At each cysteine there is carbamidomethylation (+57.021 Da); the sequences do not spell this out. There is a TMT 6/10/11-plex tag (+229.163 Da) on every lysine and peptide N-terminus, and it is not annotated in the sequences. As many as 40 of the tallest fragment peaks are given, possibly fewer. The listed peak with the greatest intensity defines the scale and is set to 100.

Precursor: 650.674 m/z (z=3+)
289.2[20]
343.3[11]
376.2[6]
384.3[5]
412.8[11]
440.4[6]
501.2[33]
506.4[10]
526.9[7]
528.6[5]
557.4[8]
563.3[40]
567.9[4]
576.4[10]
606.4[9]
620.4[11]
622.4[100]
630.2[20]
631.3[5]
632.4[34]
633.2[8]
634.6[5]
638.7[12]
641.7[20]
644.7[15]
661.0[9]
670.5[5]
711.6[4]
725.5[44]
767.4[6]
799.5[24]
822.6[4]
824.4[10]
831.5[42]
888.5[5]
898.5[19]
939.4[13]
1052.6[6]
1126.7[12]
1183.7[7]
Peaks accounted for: y3+ at 289.2, y7++ at 384.3, y8++ at 412.8, y5+ at 501.2, b7++ at 506.4, y10++ at 526.9, b3+ at 557.4, y11++ at 576.4, y6+ at 630.2, y6+ isotope at 631.3, precursor-H2O+++ at 644.7, b10++ at 661.0, b4+ at 670.5, b11++ at 725.5, y7+ at 767.4, b5+ at 799.5, b13-H2O++ at 822.6, y8+ at 824.4, b13++ at 831.5, b15++ at 888.5, b6+ at 898.5, y9+ at 939.4, y10+ at 1052.6, b8+ at 1126.7, b9+ at 1183.7
Top hit: VVELEVLDGHEPDGGR - very strong
Modified residues: only the fixed ones; Residues the ladder does not order: V1-E3, P12-D13

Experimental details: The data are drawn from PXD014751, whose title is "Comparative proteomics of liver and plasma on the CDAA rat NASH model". Taxonomy: Rattus norvegicus. The sample: strain: Han Wistar (RjHan:WI); time: 12 weeks on diet; diet: CDAA and CSAA animals mixed in one TMT plex. Digestion protease: trypsin. Setup: Orbitrap Fusion Lumos, CID. Fragment masses are of low resolution, good to about 0.5 m/z.